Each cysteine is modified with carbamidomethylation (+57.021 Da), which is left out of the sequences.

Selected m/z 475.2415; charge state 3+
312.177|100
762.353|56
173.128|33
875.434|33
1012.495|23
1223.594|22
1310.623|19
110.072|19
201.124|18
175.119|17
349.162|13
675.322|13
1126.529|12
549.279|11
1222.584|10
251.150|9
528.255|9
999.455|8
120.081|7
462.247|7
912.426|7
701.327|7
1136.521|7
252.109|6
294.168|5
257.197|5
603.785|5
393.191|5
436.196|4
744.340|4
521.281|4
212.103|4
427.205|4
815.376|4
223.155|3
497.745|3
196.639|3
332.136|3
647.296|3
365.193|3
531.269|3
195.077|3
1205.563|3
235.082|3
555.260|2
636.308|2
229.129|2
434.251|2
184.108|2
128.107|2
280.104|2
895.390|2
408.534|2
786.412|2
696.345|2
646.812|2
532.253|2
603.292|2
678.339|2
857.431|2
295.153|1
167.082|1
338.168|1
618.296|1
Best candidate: ISPNHLSFTDHR (confidence 99%)
Modified residues: none | Elemental formula: C62H94N20O19 | Error: +1.6 ppm | Matched intensity: 83% | Protein match: Isotrichodermin C-15 hydroxylase (SMACR_01399, A0A8S8ZSR9) | Residues: 86-97 | Taxon: Sordaria macrospora | Neutral mass: 1422.703 Da | Residues whose order the peaks leave open: P3-N4
Peak identities: 110.072 (imm(H)) | 120.081 (imm(F)) | 173.128 (a2) | 175.119 (y1) | 184.108 (int(PN-CO)) | 201.124 (b2) | 212.103 (int(PN)) | 223.155 (int(HL-CO)) | 251.150 (int(HL)) | 252.109 (int(NH)) | 294.168 (y2-H2O) | 295.153 (y2-NH3) | 312.177 (y2) | 338.168 (y5 2+) | 349.162 (int(PNH)) | 365.193 (int(NHL)) | 408.534 (y10 3+) | 427.205 (y3) | 436.196 (int(SPNH)) | 462.247 (int(PNHL)) | 497.745 (y8-H2O 2+) | 521.281 (a5) | 528.255 (y4) | 531.269 (b5-H2O) | 532.253 (b5-NH3) | 549.279 (b5) | 555.260 (y9-NH3 2+) | 603.292 (y10-H2O 2+) | 603.785 (y10-NH3 2+) | 646.812 (y11-H2O 2+) | 647.296 (y11-NH3 2+) | 675.322 (y5) | 696.345 (int(PNHLSF)) | 744.340 (y6-H2O) | 762.353 (y6) | 857.431 (y7-H2O) | 875.434 (y7) | 1012.495 (y8) | 1223.594 (y10) | 1310.623 (y11)

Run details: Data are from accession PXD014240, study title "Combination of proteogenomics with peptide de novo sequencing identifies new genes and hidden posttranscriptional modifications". Biological source: Sordaria macrospora. The sample: strain: R19027 (wild type); genotype: wild type; genome: PRJNA391581; material: mycelium; time: 7 days; medium: BMM liquid medium; method: trypsin digestion, pH 8. Proteolysis was carried out with trypsin.